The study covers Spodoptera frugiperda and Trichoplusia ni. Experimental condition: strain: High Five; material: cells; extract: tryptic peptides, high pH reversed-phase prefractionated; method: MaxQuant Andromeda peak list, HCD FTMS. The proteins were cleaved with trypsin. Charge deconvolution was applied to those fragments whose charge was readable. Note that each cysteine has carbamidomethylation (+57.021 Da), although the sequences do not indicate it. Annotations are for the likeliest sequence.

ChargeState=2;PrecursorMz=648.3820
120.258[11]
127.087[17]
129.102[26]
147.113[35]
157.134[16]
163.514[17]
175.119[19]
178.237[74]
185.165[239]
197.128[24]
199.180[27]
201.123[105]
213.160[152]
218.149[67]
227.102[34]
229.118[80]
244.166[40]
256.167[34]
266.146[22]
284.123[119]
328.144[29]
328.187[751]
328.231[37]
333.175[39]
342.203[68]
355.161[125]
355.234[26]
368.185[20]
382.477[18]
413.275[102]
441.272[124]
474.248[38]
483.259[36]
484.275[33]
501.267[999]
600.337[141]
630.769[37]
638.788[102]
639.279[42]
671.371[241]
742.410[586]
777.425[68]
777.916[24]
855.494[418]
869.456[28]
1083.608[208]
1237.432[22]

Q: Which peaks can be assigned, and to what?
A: y1 +K (147.113), y2 +A (218.149), y3 +D (333.175), y5 +PA (501.267), y6 +V (600.337), y7 +A (671.371), y8 +A (742.410), y9 +I (855.494), y11 +DI (1083.608), b2 +LV (213.160), b3 +D (328.187), b4 +I (441.272), y1-H2O (129.102), y2-NH3 (201.123), y5-H2O (483.259), a2 (185.165), a4 (413.275), internal-VP (197.128), internal-DI (229.118), internal-IAA (256.167), internal-PAD (284.123), internal-DII (342.203), internal-PADA (355.161), internal-IAAV (355.234)

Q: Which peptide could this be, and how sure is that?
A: LVDIIAAVPADAK (99%)

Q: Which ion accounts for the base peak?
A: Ion: y5. m/z: 501.267. Corresponds to the last 5 residues (PADAK), charge 1+.

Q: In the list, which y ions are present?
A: y1, y2, y3, y5, y6, y7, y8, y9 and y11.